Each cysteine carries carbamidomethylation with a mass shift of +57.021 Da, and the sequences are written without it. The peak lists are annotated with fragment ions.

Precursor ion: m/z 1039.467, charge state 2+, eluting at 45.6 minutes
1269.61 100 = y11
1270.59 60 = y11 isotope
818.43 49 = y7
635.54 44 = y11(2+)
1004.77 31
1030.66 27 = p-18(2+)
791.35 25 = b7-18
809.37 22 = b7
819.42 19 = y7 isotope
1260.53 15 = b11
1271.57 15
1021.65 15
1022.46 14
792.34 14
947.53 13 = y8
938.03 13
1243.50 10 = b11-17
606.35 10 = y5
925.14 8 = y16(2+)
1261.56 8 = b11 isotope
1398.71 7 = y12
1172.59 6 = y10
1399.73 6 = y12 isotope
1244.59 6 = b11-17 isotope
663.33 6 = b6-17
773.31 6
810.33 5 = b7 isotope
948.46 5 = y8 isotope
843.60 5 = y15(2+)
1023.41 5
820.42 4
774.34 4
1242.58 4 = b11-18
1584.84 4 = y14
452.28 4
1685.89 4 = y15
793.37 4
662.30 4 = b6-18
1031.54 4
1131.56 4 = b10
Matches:
1) QTYTGEEPPQEPDTTTQR, 99%
Modifications: none
Chemical formula: C86H132N24O36
Monoisotopic mass: 2076.9236 Da
Share of listed intensity explained: 78%
Residues whose order the peaks leave open: Q1-T2, G5-E6, P9-Q10, P12-D13, T14-R18

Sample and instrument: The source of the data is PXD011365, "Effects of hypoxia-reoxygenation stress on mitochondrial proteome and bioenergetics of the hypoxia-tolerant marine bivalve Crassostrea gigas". Organism(s): Magallana gigas. Sample details: material: gill mitochondria; extract: phosphoprotein-enriched mitochondrial proteins. The peptides result from digestion with trypsin. The peptide ions were fragmented by CID. The fragment scans are low resolution (about ±0.5 m/z).